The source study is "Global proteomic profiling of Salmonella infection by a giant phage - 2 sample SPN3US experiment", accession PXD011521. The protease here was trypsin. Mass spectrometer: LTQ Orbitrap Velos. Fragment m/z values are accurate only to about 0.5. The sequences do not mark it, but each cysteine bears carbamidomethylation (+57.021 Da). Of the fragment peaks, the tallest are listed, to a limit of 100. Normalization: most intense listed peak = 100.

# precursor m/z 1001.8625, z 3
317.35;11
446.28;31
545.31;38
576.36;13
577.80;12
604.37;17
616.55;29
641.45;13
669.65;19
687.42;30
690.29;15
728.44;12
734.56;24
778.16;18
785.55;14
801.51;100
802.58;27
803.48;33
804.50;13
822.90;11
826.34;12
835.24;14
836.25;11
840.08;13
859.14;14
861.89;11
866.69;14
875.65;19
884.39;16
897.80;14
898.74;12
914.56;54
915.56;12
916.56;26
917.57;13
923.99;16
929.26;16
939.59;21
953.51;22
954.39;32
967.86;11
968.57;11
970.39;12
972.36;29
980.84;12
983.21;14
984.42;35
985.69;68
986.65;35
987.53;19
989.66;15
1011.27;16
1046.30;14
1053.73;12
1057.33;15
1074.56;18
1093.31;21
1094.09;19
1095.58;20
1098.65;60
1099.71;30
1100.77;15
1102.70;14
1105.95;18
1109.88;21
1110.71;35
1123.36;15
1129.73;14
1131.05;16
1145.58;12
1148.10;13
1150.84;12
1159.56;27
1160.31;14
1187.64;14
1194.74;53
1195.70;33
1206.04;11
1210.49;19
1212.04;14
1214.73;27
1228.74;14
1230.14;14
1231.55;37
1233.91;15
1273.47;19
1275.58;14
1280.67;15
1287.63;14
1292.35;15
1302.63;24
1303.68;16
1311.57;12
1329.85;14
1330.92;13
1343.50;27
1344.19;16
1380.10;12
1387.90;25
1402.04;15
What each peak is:
ion	m/z
y(3) +AAR	317.35
y(4) +E	446.28
y(5) +V	545.31
y(7) +AA	687.42
y(8) +N	801.51
y(9) +L	914.56
y(10) +A	985.69
y(11) +L	1098.65
y(15)^2+	778.16
b(5)	576.36
b(6) +N	690.29
b(7) +I	803.48
b(8) +I	916.56
b(11) +DSI	1231.55
b(12) +A	1302.63
b(15)^2+ +FQT	840.08
b(17)^2+ +NI	953.51
b(22)^2+	1194.74
b(23)^2+ +A	1230.14
b(25)^2+ +VE	1344.19
y(10)-NH3	968.57
y(23)^2+ or b(11)-NH3	1214.73
y(8) M+1	802.58
b(7) M+1	804.50
y(9) M+1	915.56
b(8) M+1	917.57
y(10) M+1	986.65
y(11) M+1	1099.71
b(12) M+1	1303.68
Best candidate: M[Oxidation]SDIINIIDSIAFQTNILALNAAVEAAR
Probability correct: 90%
Alternatives: M[Oxidation]SDIINLIDSIAFQTNILALNAAVEAAR (10%)
Modified residues: oxidation on M1 | Theoretical neutral mass: 3002.5747 Da | Precursor mass error: -3.0 ppm | Share of listed intensity explained: 42% | Backbone bonds with an ion: 17 of 27 | Residues whose order the peaks leave open: M1-I5, D9-I11, Q14-T15, N16-I17, A26-R28